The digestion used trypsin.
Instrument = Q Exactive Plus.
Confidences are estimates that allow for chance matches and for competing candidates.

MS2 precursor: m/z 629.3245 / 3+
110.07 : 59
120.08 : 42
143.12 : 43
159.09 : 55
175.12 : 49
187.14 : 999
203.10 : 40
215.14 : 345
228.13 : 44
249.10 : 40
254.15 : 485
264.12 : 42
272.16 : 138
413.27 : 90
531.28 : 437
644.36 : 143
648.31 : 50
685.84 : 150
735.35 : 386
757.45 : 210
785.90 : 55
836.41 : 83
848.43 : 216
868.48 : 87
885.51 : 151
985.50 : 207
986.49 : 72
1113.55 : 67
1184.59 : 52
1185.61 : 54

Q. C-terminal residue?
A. It is arginine (R).

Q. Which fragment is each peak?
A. 110.07 H immonium; 159.09 W immonium; 175.12 y1+; 187.14 a2+; 203.10 int TT; 215.14 b2+; 254.15 int LSA-H2O; 272.16 int LSA; 648.31 y5+; 685.84 y11++; 735.35 y6+; 785.90 y13++; 836.41 y14++; 848.43 y7+; 985.50 y8+; 1113.55 y9+; 1184.59 y10+

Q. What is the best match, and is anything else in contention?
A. TLTTVWAQHLSAEC(+57.02)LR
Confidence in the match: very strong
Not ruled out: none

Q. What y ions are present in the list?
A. y1, y5, y6, y7, y8, y9, y10, y11, y13 and y14.

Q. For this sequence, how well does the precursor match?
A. m/z (calc) = 629.3245; error = 0.0 ppm.

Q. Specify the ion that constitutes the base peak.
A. Peak at m/z 187.14, assigned a2+: the first 2 residues (TL), charge 1+, minus CO.